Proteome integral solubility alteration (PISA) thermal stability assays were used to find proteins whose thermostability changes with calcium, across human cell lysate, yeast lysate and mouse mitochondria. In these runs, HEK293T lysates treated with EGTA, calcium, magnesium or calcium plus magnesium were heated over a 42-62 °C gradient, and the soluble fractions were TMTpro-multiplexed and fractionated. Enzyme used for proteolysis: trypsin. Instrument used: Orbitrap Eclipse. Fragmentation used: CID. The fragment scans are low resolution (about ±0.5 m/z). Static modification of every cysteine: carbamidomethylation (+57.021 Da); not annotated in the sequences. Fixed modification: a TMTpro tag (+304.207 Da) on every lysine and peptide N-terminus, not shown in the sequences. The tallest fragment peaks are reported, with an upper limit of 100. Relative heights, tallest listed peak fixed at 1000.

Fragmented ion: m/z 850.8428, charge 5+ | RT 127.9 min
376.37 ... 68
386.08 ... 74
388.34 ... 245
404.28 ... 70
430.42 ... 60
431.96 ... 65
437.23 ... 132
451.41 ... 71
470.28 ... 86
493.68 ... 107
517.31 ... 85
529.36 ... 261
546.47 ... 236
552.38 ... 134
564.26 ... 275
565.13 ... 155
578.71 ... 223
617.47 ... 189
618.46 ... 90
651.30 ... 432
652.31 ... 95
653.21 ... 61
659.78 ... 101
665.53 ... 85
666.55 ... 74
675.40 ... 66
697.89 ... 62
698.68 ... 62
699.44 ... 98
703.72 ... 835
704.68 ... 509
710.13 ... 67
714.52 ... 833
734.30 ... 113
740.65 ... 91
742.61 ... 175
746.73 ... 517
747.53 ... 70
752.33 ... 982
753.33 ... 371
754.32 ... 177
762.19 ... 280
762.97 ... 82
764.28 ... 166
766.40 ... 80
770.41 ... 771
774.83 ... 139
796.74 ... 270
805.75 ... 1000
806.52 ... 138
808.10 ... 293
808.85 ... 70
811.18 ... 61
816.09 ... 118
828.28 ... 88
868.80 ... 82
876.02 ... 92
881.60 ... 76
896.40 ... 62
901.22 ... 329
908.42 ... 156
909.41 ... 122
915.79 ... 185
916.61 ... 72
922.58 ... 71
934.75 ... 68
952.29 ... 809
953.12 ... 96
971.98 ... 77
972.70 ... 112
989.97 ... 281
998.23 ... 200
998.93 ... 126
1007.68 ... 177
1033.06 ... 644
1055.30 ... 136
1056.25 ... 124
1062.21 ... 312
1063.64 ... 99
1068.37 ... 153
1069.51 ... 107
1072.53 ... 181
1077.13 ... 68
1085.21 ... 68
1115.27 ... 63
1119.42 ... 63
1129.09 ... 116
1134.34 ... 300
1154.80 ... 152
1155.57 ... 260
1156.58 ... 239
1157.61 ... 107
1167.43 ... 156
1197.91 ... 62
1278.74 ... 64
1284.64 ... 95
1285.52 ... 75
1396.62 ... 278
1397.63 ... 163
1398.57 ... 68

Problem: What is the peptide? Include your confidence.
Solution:
1. VLCQGLKDSPCQLEALKLESCGVTSDNCR, 99%

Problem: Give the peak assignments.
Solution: b9++ 805.75, y6 752.33, b17+++ 952.29, b19+++ 1033.06, y5 651.30, y6 iso1 753.33, b22+++ 1134.34, b8++ 762.19, y4 564.26, y10 1155.57, y10 iso1 1156.58, b12++ 998.23, y15++ 1007.68, y12 1397.63, y8 908.42, y9 1068.37, b15++ 1154.80, y6-H2O 734.30, y9 iso1 1069.51, y12++ 699.44, y11 1284.64, y5 iso1 652.31, b2 517.31, y14++ 971.98, y11 iso1 1285.52, b1 404.28, y12 iso1 1398.57, a1 376.37

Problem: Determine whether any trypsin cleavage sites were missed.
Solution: 2, namely after K7 and K17.

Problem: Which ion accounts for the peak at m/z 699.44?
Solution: The ion at m/z 699.44 is y12++, corresponding to the last 12 residues (LESCGVTSDNCR), charge 2+.